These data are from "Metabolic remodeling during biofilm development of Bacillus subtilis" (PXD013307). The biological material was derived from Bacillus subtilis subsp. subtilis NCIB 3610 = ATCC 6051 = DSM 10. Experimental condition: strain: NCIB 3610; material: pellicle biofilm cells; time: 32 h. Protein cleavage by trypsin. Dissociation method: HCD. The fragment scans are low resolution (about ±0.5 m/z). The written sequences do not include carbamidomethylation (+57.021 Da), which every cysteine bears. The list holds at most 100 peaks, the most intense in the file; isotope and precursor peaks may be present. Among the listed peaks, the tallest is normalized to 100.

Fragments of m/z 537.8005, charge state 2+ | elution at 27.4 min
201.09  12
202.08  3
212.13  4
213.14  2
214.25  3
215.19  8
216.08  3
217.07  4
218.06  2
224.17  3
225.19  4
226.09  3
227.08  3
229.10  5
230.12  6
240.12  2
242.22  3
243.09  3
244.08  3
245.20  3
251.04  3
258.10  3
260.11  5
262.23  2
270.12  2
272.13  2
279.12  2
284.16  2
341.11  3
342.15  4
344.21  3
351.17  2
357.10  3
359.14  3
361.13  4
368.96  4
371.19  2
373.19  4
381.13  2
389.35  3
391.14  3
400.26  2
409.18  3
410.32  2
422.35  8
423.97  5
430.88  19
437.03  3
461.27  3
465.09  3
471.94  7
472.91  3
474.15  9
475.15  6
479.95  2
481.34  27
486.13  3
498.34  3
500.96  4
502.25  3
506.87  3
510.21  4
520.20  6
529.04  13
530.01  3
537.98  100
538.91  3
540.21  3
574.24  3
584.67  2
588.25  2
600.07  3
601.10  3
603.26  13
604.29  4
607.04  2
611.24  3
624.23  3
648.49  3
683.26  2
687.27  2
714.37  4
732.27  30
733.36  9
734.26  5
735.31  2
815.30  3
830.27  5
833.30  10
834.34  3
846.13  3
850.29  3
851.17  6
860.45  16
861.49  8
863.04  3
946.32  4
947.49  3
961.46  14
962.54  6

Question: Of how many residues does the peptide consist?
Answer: 8 residues in total.

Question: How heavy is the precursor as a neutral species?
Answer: 1073.586 Da, i.e. (m/z − 1.00728) × 2.

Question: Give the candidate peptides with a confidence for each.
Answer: ITKEELWR
Assignment confidence: 0.99

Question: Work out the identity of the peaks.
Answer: 215.19 (b2) | 361.13 (y2) | 430.88 (y6²⁺) | 474.15 (y3) | 481.34 (y7²⁺) | 529.04 (parent-H2O²⁺) | 603.26 (y4) | 604.29 (y4 isotope) | 714.37 (b6) | 732.27 (y5) | 733.36 (y5 isotope) | 860.45 (y6) | 861.49 (y6 isotope) | 961.46 (y7) | 962.54 (y7 isotope)

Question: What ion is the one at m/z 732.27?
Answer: The ion y5 gives the peak at m/z 732.27; it corresponds to the last 5 residues (EELWR), charge 1+.

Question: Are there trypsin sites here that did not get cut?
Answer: 1 found, after K3.

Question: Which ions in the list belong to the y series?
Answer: y2, y3, y4, y5, y6 and y7.

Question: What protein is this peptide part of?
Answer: Uncharacterized acetyltransferase YvcN (yvcN, O06977), residues 53 to 60.